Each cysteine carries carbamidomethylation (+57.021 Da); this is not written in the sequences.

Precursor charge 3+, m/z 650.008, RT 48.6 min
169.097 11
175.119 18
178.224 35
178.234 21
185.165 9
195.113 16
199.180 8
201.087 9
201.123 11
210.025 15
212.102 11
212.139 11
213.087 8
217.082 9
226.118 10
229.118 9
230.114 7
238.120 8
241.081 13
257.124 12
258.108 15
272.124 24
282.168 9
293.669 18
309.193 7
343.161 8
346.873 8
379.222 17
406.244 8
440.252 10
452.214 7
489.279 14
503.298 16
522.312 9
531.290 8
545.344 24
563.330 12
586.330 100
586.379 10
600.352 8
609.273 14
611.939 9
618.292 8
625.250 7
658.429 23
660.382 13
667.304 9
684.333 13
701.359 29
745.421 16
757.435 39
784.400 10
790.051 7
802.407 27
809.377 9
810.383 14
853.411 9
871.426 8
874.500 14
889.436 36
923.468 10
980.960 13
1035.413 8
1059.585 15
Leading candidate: KIGFVITDGQSTDPNSLR
Match confidence: near certain
Other candidates: nothing close
Modifications: none; Chemical formula: C84H138N24O29; Cleavages seen: 9 of 17; Observed mass: 1947.002 Da; Stretches of unproven order: K1-V5, T7-D8, G9-Q10, N15-L17
Fragment annotation:
mz,ion
175.12,y_1+
489.28,y_4+
586.33,y_5+
293.67,y_5++
701.36,y_6+
802.41,y_7+
889.44,y_8+
545.34,b_5+
658.43,b_6+
874.50,b_8+
1059.59,b_10+
684.33,y_6-NH3+
784.40,y_7-H2O+
871.43,y_8-H2O+

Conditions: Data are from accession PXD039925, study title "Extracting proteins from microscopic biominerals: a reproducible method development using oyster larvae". Species of origin: Magallana hongkongensis. Sample details: material: larval shell; time: larva. The peptides result from digestion with trypsin. How were the spectra acquired? On Orbitrap Fusion Lumos, using HCD.